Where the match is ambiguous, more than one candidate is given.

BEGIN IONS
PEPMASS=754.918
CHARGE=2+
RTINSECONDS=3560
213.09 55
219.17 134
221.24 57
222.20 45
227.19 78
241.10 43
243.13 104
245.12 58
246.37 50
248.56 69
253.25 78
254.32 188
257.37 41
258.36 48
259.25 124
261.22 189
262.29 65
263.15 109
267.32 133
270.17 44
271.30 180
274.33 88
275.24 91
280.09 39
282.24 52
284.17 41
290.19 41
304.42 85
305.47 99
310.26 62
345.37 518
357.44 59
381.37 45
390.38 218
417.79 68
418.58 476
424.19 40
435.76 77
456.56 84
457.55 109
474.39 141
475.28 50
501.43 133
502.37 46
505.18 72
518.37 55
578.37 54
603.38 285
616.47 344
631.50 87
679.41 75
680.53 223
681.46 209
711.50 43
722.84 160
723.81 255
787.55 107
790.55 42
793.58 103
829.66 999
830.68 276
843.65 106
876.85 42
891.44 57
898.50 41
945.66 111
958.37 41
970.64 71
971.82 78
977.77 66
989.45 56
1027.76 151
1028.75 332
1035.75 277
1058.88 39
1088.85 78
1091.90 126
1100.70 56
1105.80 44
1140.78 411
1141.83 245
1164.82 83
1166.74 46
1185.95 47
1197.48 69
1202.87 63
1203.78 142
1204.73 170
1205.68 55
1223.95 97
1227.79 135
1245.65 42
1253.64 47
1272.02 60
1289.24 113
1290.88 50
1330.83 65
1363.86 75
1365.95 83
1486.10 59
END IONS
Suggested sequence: (itraq8)-LM(ox)DLLEEGLR
Certainty: 0.98
Modified residues: an iTRAQ 8-plex tag on the N-terminus and oxidation on M2
Formula: C58[13C]7H113N16[15N]O21S
Bonds covered: 6 of 9
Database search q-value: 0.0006
Source protein: Arginine--tRNA ligase, cytoplasmic (Rars1, P40329)
Position in protein: 462-471
Matched peaks: y2-NH3 (271.30), y3 (345.37), a1 (390.38), b1 (418.58), y4 (474.39), y4 13C (475.28), y5 (603.38), b3 (680.53), b4 (793.58), y7 (829.66), y7 13C (830.68), b6 (1035.75), b7 (1164.82), b8-H2O (1203.78)

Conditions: Taxonomy: Rattus rattus. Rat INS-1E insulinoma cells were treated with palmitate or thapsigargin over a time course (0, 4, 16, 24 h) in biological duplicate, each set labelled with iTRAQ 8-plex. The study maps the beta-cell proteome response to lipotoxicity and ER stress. The proteins underwent trypsin digestion. Instrument: LTQ Orbitrap Velos; fragmentation: CID. Fragment masses are of low resolution, good to about 0.5 m/z.